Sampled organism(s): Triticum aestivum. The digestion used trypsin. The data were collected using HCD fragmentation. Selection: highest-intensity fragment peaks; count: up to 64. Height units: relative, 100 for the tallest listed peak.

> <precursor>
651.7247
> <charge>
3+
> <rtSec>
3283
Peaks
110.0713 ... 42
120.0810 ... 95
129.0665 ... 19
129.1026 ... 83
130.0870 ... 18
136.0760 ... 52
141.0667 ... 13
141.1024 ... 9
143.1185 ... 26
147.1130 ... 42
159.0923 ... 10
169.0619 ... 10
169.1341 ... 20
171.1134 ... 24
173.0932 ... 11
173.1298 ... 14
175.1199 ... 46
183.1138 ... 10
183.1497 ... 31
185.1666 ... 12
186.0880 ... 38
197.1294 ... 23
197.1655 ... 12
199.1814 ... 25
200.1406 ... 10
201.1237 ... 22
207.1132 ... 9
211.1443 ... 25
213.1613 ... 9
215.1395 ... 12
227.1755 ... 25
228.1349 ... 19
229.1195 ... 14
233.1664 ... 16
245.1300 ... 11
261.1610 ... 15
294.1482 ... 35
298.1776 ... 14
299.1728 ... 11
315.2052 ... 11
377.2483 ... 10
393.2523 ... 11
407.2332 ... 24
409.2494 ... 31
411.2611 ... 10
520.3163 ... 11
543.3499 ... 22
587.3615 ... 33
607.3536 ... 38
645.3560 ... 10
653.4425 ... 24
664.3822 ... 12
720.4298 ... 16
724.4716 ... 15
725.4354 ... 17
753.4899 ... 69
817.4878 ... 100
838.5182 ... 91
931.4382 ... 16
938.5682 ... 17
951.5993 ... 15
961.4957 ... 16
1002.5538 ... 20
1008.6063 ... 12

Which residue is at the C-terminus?
Lysine, i.e. K.

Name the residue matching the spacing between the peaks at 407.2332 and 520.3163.
Difference 113.0831, in line with leucine or isoleucine (L/I) (residue mass 113.0841).

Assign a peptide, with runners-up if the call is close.
KVAILGAAGGIGQPLSLLM[Oxidation]K
Conf.: 99%

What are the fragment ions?
ion	m/z
y1-H2O	129.1026
y1-NH3	130.0870
b3-H2O 2+	141.1024
y1	147.1130
internal-AGG	186.0880
b2-NH3	211.1443
internal-GGI	228.1349
y2	294.1482
internal-PLS	298.1776
internal-IGQ	299.1728
y7-CH4SO 2+	377.2483
y3	407.2332
y7 2+	409.2494
internal-PLSL	411.2611
y4	520.3163
y5-CH4SO	543.3499
y5	607.3536
b7	653.4425
y6	720.4298
b8	724.4716
y7-CH4SO	753.4899
y7	817.4878
b10	838.5182
y9-CH4SO	938.5682
b11	951.5993
y9	1002.5538
b12	1008.6063

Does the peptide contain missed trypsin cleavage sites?
1, on the C-terminal side of K1.

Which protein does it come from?
Malate dehydrogenase (LOC123070231, A0A9R1FFH2), residues 28 to 47; number of other genes with the same peptide: 2.

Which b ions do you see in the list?
b7, b8, b10, b11 and b12.

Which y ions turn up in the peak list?
y1, y2, y3, y4, y5, y6, y7 and y9.